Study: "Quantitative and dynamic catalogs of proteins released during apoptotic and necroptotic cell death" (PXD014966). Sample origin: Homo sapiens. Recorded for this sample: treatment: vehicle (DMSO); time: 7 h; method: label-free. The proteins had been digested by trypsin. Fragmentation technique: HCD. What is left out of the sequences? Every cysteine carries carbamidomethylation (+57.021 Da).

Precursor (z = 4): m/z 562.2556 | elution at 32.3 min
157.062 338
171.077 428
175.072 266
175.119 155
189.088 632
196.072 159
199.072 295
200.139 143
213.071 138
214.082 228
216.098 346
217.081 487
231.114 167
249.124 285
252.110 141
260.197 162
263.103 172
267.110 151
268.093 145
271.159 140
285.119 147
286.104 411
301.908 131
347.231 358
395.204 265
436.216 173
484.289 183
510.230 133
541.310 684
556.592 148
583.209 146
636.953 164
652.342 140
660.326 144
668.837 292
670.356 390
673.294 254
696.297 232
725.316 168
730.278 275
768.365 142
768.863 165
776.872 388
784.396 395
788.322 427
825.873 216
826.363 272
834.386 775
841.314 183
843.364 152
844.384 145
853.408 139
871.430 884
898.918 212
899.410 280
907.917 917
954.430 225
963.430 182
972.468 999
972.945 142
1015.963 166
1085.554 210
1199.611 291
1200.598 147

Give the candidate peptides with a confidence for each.
AGSSEFDSEHNLTSNEGHSLK [very high, 99%]

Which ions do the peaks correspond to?
| m/z | ion |
|---|---|
| 157.062 | int SS-H2O |
| 171.077 | int TS-H2O |
| 175.072 | int SS |
| 189.088 | int TS |
| 199.072 | int SE-H2O |
| 216.098 | b3 |
| 217.081 | int SE |
| 252.110 | int HN |
| 260.197 | y2 |
| 263.103 | int FD |
| 267.110 | int EH |
| 271.159 | y5++ |
| 285.119 | b4-H2O |
| 347.231 | y3 |
| 436.216 | y8++ |
| 484.289 | y4 |
| 541.310 | y5 |
| 556.592 | y15+++ |
| 652.342 | y6-H2O |
| 660.326 | y12-NH3++ |
| 668.837 | y12++ |
| 670.356 | y6 |
| 768.365 | y14-NH3++ |
| 768.863 | y14-NH3++ isotope |
| 776.872 | y14++ |
| 784.396 | y7 |
| 825.873 | y15-NH3++ |
| 834.386 | y15++ |
| 853.408 | y8-H2O |
| 871.430 | y8 |
| 898.918 | y16-H2O++ |
| 899.410 | y16-NH3++ |
| 907.917 | y16++ |
| 963.430 | y17-H2O++ |
| 972.468 | y9 |
| 1015.963 | y18++ |
| 1085.554 | y10 |
| 1199.611 | y11 |
Probably co-isolated: DGYDYDGYR [z=2] - y1 175.119, y3 395.204, y4 510.230, y5 673.294, y6 788.322